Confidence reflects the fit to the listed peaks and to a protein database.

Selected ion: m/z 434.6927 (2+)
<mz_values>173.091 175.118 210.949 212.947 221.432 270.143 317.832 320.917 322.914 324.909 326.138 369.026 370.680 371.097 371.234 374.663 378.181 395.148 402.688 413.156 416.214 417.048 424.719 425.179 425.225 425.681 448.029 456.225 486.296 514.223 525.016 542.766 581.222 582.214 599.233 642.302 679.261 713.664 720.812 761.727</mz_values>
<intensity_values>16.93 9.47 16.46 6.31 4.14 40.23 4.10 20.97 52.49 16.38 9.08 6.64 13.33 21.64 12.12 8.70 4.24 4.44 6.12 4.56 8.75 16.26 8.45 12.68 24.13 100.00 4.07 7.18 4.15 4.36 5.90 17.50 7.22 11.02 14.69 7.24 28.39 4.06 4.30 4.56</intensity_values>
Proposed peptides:
1. QM[+15.9949]HWPPG (0.95)
Molecular formula: C39H53N11O10S
Calculated mass: 867.3698 Da
Explained intensity: 42%
Bond coverage: 3 of 6
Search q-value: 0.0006
Residues whose order the peaks leave open: Q1-H3, P6-G7
Identified fragments: 173.091 y2, 270.143 y3, 395.148 b3-H2O, 402.688 precursor-CH4SO^2+, 413.156 b3, 425.681 precursor-H2O^2+, 456.225 y4, 581.222 b4-H2O, 582.214 b4-NH3, 599.233 b4, 679.261 b5-NH3

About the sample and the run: The sample material stems from Homo sapiens. Conditions of this sample: material: cerebral cortex; time: adult. Digestion protease: trypsin. The instrument was LTQ Orbitrap Velos, and the fragmentation method was CID.